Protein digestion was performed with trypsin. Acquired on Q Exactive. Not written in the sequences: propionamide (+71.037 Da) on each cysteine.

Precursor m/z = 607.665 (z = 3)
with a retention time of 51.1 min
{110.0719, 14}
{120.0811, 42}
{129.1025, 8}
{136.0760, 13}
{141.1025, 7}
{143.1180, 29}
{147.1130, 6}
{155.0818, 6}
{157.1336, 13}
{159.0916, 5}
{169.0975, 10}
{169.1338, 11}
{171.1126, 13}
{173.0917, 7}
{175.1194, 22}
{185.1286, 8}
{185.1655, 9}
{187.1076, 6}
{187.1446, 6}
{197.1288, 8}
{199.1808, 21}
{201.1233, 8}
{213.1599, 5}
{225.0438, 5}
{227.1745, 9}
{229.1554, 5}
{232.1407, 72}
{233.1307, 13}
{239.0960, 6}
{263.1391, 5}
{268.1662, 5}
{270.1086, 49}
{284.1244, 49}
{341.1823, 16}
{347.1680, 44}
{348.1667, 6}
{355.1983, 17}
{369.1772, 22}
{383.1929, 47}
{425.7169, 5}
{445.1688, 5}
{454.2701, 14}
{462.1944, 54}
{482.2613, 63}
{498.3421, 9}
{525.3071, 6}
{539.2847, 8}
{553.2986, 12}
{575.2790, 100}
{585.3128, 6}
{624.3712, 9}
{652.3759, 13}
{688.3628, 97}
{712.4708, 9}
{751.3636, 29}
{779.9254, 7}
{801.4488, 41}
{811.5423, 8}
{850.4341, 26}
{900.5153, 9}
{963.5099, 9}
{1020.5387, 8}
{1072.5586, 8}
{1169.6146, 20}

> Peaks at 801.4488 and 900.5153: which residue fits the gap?
The match is valine (V): gap 99.0665, residue mass 99.0684.

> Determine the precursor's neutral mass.
A neutral mass of 1819.973 Da follows from (m/z − 1.00728) × 3.

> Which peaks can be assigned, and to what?
mz,ion
141.1025,int PA-28
143.1180,a2
155.0818,int PG
169.0975,int PA
169.1338,int VP-28
171.1126,b2
175.1194,y1
185.1655,int VL-28
197.1288,int VP
199.1808,int LL-28
213.1599,int VL
227.1745,int LL
232.1407,y2
268.1662,b3
270.1086,int PGD
284.1244,int PAD
347.1680,y3
369.1772,int VPGD
383.1929,int PADV
445.1688,y4-17
462.1944,y4
482.2613,int PADVV
525.3071,a6
553.2986,b6
575.2790,y5
585.3128,y11^2+
688.3628,y6
801.4488,y7
900.5153,y8
1020.5387,b11
1072.5586,y10
1169.6146,y11

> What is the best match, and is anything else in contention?
GLPADVVPGDVLLLDDGR (99%)